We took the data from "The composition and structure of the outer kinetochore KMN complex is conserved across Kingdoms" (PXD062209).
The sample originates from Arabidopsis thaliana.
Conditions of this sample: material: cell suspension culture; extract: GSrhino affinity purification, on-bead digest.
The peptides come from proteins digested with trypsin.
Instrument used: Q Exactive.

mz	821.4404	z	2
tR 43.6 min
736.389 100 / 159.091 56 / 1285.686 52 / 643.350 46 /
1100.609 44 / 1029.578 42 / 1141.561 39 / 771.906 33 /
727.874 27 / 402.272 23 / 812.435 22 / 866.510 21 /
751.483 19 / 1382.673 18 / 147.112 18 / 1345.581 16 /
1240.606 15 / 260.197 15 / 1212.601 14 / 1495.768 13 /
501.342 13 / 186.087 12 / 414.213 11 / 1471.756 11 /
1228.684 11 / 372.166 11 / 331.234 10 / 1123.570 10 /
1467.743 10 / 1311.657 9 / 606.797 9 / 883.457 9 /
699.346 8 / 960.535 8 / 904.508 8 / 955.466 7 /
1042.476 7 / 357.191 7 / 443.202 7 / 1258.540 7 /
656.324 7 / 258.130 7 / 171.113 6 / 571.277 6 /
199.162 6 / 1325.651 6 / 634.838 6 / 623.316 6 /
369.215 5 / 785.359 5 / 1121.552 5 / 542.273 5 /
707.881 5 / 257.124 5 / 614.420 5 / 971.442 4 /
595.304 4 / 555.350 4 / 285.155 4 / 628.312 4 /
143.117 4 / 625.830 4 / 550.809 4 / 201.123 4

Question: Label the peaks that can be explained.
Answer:
147.112 → y1
260.197 → y2
331.234 → y3
402.272 → y4
501.342 → y5
614.420 → y6
751.483 → y7
866.510 → y8
1029.578 → y9
1100.609 → y10
550.809 → y10++
1228.684 → y11
1285.686 → y12
643.350 → y12++
1471.756 → y13
736.389 → y13++
771.906 → y14++
171.113 → b2
357.191 → b3
414.213 → b4
542.273 → b5
1141.561 → b10
571.277 → b10++
1240.606 → b11
1311.657 → b12
656.324 → b12++
1382.673 → b13
1495.768 → b14
634.838 → y12-NH3++
727.874 → y13-NH3++
595.304 → b6-H2O
143.117 → a2
812.435 → precursor-H2O++
186.087 → int. GQ
257.124 → int. GQA
372.166 → int. WGQ
443.202 → int. AWGQ
159.091 → Imm-W

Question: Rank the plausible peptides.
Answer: VAWGQAYDHLVAAIK
Confidence: confident

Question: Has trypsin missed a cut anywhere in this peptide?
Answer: No.

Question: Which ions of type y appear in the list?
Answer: y1, y2, y3, y4, y5, y6, y7, y8, y9, y10, y11, y12, y13 and y14.